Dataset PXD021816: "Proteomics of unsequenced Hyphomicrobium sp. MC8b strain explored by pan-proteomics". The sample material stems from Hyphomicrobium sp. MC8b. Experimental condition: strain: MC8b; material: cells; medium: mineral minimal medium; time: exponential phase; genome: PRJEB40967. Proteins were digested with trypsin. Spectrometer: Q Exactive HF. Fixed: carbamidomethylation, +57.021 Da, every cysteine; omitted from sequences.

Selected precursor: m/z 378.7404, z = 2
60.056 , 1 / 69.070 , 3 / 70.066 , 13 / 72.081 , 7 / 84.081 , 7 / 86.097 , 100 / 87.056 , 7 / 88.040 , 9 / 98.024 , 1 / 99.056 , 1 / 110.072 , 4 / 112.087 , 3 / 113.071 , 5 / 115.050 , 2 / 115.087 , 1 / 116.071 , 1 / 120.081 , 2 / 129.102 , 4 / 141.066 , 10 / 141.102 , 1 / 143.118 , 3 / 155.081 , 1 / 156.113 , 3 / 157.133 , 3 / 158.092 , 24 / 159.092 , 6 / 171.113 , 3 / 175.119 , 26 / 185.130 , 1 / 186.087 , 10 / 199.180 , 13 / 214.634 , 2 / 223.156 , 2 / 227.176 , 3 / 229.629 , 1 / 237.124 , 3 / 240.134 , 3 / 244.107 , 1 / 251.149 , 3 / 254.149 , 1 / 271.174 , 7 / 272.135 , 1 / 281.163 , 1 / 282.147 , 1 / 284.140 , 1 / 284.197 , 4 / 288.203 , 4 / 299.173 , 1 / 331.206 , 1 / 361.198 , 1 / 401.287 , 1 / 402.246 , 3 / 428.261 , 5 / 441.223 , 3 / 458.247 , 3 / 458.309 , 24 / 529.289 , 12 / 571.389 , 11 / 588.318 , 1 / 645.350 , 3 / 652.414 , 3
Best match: NALGILR (prob. 90%); or NALGLLR (prob. 5%)
The I/L forms fit the peaks equally well.
Chemical formula: C33H61N11O9
Theoretical neutral mass: 755.4654 Da
Precursor error: +1.2 ppm
Intensity explained: 65%
Annotated peaks, taking the likeliest candidate: L/I immonium (86.10) | a1 (87.06) | R-NH3 immonium (112.09) | int(LG-CO) (143.12) | int(AL-CO) (157.13) | a2 (158.09) | int(LG) (171.11) | y1 (175.12) | int(AL) (185.13) | b2 (186.09) | int(IL-CO) (199.18) | int(IL) (227.18) | a3 (271.17) | b3-H2O (281.16) | b3-NH3 (282.15) | int(LGI) (284.20) | y2 (288.20) | b3 (299.17) | y3 (401.29) | y4 (458.31) | y5 (571.39)